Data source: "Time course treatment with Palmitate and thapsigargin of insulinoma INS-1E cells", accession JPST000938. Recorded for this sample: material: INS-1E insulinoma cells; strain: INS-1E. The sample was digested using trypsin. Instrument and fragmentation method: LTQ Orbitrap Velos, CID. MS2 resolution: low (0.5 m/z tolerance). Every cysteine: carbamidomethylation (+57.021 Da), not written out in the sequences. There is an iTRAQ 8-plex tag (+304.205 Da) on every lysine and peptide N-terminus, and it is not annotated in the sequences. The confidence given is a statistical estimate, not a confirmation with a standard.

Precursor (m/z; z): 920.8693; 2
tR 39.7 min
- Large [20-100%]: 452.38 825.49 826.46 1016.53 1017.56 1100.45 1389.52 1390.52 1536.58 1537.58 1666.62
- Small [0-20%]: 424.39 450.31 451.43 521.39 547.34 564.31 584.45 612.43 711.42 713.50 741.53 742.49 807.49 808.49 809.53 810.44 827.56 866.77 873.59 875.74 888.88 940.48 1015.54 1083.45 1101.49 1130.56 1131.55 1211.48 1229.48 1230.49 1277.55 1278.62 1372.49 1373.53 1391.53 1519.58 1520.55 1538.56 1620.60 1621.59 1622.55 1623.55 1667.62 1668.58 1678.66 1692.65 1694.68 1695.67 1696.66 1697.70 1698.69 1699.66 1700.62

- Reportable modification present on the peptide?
  No modification to report.

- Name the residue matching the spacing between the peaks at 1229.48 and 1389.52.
  A difference of 160.04 is observed; it matches cysteine (C) with carbamidomethylation, residue mass 160.03.

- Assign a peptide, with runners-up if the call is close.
  FCECDNFNCDR (99%)

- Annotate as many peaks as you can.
  a1 (424.39); y3 (450.31); b1 (452.38); y4-NH3 (547.34); y4 (564.31); a2 (584.45); b2 (612.43); y5 (711.42); a3 (713.50); b3 (741.53); b3 isotope (742.49); y6-H2O (807.49); y6 (825.49); y6 isotope (826.46); a4 (873.59); y7 (940.48); b5 (1016.53); b5 isotope (1017.56); y8-NH3 (1083.45); y8 (1100.45); y8 isotope (1101.49); b6 (1130.56); b6 isotope (1131.55); y9-H2O (1211.48); y9 (1229.48); y9 isotope (1230.49); b7 (1277.55); b7 isotope (1278.62); y10-NH3 (1372.49); y10-NH3 isotope (1373.53); y10 (1389.52); y10 isotope (1390.52); b10 (1666.62); b10 isotope (1667.62)